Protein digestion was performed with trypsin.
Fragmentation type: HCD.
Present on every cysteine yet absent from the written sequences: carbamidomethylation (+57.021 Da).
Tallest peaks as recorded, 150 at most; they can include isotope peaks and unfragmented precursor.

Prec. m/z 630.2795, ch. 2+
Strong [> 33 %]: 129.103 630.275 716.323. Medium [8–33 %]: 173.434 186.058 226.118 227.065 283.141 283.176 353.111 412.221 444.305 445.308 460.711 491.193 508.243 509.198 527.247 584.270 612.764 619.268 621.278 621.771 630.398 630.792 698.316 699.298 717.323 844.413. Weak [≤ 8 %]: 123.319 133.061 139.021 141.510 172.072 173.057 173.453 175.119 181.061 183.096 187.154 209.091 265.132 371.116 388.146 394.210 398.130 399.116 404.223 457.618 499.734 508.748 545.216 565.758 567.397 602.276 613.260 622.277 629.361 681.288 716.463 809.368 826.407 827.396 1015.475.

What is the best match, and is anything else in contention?
EDGNKPGKEDGN (high, 99%)

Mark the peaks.
133.06 -> y1, 172.07 -> y2-H2O, 173.06 -> y2-NH3, 227.07 -> b2-H2O, 283.18 -> int KPG, 398.13 -> b4-H2O, 399.12 -> b4-NH3, 412.22 -> int PGKE, 499.73 -> y10-NH3^2+, 508.24 -> y10^2+, 508.75 -> y10^2+ iso1, 527.25 -> int PGKED, 545.22 -> y5-NH3, 565.76 -> y11^2+, 584.27 -> int PGKEDG, 619.27 -> y6, 621.28 -> prec-H2O^2+, 621.77 -> prec-NH3^2+, 622.28 -> prec-NH3^2+ iso1, 630.28 -> prec^2+, 681.29 -> b7-NH3, 698.32 -> b7, 699.30 -> y7-NH3, 716.32 -> y7, 717.32 -> y7 iso1, 809.37 -> b8-NH3, 826.41 -> b8, 827.40 -> y8-NH3, 844.41 -> y8, 1015.48 -> y10

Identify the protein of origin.
Immunoglobulin G-binding protein A (spa, P38507, Staphylococcus aureus), residues 337 to 348.

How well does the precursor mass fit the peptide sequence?
The m/z should be 630.2786 in theory, so the error is +1.5 ppm.

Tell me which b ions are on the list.
b7 and b8.